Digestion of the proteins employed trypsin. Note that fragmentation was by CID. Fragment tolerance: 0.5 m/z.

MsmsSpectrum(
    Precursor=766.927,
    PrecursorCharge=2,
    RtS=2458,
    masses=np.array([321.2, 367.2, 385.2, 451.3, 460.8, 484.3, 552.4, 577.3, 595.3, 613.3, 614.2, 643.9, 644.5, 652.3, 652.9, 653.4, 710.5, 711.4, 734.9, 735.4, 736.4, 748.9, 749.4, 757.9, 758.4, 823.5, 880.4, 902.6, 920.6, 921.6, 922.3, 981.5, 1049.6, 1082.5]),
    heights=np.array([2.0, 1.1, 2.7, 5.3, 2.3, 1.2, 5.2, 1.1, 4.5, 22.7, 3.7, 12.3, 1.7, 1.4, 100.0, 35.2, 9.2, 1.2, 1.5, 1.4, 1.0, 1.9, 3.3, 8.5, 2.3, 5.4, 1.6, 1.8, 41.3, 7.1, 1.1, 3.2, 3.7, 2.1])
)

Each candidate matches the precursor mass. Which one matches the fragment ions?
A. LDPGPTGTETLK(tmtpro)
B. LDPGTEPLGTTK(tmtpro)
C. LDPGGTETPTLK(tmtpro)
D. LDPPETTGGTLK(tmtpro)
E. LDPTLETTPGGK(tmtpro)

Answer B: LDPGTEPLGTTK(tmtpro).

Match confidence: firm
Fragment ions: y1+ 451.3 | y6++ 460.8 | b5+ 484.3 | y2+ 552.4 | b6-H2O+ 595.3 | b6+ 613.3 | b6+ iso1 614.2 | y10-H2O++ 643.9 | y10++ 652.9 | y3+ 653.4 | y4+ 710.5 | y4+ iso1 711.4 | prec-H2O++ 757.9 | b9+ 880.4 | y6-H2O+ 902.6 | y6+ 920.6 | y6+ iso1 921.6 | b10+ 981.5 | y7+ 1049.6 | b11+ 1082.5